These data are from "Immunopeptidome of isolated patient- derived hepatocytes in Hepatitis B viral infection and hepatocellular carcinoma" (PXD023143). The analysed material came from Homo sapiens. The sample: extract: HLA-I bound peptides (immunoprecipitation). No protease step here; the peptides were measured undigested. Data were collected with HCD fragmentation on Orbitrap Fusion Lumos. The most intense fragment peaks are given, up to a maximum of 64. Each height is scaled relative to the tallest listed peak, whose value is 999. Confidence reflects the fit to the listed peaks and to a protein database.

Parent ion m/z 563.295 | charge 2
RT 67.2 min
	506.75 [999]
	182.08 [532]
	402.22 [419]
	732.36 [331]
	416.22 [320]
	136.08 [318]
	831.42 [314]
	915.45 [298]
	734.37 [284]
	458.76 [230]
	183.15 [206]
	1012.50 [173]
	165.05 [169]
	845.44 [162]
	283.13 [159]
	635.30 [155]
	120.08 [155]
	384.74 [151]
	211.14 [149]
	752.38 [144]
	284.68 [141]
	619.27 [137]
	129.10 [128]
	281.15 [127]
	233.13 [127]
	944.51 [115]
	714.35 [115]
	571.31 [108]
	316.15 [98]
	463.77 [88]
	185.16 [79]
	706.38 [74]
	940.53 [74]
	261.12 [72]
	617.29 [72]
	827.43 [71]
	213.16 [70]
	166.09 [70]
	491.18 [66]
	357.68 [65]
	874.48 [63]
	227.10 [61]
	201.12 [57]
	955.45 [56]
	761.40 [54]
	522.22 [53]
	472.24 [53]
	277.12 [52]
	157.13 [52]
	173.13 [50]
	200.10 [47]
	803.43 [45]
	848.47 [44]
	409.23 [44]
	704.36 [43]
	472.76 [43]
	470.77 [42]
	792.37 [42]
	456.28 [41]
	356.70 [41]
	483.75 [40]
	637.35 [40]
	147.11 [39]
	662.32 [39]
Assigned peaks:
y1 182.08
y2 281.15
y5 637.35
y6 752.38
y7 915.45
y8 1012.50
y8^2+ 506.75
b2 211.14
b6 732.36
b7 845.44
b8 944.51
b8^2+ 472.76
y6-18 734.37
b6-18 714.35
b6-18^2+ 357.68
b7-18 827.43
a2 183.15
a6 704.36
internal LV-28 185.16
internal LV 213.16
internal PY-28 233.13
internal PY 261.12
internal DKLV 456.28
internal DDKL 472.24
internal PYDD 491.18
internal YDDK 522.22
internal PYDDK 619.27
immonium Y 136.08
Sequence: LPYDDKLVY
Reliability: high, 98%
Chemical formula: C54H80N10O16 | Explained intensity: 56% | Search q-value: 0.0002 | Precursor neutral mass: 1124.575 Da